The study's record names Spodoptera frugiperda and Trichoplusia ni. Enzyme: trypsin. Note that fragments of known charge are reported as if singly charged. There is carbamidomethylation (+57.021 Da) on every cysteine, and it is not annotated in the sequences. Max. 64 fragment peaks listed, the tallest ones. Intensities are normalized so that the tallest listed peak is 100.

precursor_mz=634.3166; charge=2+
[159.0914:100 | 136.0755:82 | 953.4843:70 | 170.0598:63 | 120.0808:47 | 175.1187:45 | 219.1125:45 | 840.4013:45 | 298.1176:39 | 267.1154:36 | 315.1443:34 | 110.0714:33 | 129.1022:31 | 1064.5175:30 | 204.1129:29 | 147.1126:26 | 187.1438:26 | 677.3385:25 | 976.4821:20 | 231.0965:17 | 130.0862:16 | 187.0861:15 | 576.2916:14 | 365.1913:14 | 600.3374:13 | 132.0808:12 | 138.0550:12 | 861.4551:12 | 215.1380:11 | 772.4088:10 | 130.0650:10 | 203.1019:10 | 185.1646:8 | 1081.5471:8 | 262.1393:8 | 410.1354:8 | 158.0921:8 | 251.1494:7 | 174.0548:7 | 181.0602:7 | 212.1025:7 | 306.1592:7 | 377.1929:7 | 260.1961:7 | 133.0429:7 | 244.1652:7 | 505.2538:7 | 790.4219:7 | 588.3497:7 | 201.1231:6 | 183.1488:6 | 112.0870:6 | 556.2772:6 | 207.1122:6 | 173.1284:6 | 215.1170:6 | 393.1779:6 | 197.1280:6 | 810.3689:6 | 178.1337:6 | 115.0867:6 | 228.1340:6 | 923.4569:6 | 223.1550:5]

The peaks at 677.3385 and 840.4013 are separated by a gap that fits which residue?
The distance between the peaks is 163.0628, which fits the residue mass of tyrosine (Y), 163.0633.

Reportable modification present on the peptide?
No.

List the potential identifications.
WQLYTAQAMR
Reliability: 99%
Other candidates: none close

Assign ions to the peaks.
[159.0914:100 immonium W | 136.0755:82 immonium Y | 953.4843:70 y8 | 170.0598:63 n/a | 120.0808:47 n/a | 175.1187:45 y1 | 219.1125:45 n/a | 840.4013:45 y7 | 298.1176:39 b2-17 | 267.1154:36 n/a | 315.1443:34 b2 | 110.0714:33 n/a | 129.1022:31 n/a | 1064.5175:30 y9-17 | 204.1129:29 n/a | 147.1126:26 n/a | 187.1438:26 n/a | 677.3385:25 y6 | 976.4821:20 n/a | 231.0965:17 n/a | 130.0862:16 n/a | 187.0861:15 n/a | 576.2916:14 y5 | 365.1913:14 n/a | 600.3374:13 n/a | 132.0808:12 n/a | 138.0550:12 n/a | 861.4551:12 n/a | 215.1380:11 n/a | 772.4088:10 n/a | 130.0650:10 n/a | 203.1019:10 n/a | 185.1646:8 n/a | 1081.5471:8 y9 | 262.1393:8 n/a | 410.1354:8 n/a | 158.0921:8 y1-17 | 251.1494:7 n/a | 174.0548:7 n/a | 181.0602:7 n/a | 212.1025:7 n/a | 306.1592:7 y2 | 377.1929:7 y3 | 260.1961:7 n/a | 133.0429:7 n/a | 244.1652:7 n/a | 505.2538:7 y4 | 790.4219:7 n/a | 588.3497:7 n/a | 201.1231:6 n/a | 183.1488:6 n/a | 112.0870:6 immonium R-17 | 556.2772:6 n/a | 207.1122:6 n/a | 173.1284:6 n/a | 215.1170:6 n/a | 393.1779:6 n/a | 197.1280:6 n/a | 810.3689:6 n/a | 178.1337:6 n/a | 115.0867:6 n/a | 228.1340:6 n/a | 923.4569:6 n/a | 223.1550:5 n/a]